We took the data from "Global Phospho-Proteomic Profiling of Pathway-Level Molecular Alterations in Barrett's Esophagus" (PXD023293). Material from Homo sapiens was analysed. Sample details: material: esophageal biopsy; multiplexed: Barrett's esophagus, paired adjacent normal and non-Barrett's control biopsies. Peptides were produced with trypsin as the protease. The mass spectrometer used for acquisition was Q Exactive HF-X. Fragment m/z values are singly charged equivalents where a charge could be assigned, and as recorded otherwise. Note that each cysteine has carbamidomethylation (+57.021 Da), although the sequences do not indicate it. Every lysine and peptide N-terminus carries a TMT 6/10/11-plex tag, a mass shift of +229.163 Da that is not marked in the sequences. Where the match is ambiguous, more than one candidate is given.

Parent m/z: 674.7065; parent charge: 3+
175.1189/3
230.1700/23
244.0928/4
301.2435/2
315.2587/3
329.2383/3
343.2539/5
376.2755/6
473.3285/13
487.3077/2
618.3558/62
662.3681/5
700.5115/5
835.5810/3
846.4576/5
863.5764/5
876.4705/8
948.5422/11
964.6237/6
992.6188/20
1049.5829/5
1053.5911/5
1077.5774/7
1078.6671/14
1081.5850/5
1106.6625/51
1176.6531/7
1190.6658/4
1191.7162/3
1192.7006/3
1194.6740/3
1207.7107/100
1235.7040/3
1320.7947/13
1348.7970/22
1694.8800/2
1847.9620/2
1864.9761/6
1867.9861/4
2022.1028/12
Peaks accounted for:
m/z 175.12: y1 +R
m/z 948.54: y6
m/z 1176.65: y8 +LD
m/z 329.24: b1 +V
m/z 487.31: b3 +TG
m/z 846.46: b6 +MID
m/z 301.24: a1
m/z 2022.10: prec
m/z 230.17: tag ion
Peptide candidates:
1) VTGMIDLDTSKNNR, 0.90
Intensity explained: 15%; Backbone bonds with an ion: 5 of 13; From protein: Oxysterol-binding protein-related protein 2 (OSBPL2, Q9H1P3); Location: 30-43; Protein's organism: Homo sapiens; Residues the ladder does not order: T2-G3, M4-D6, L7-D8, T9-N13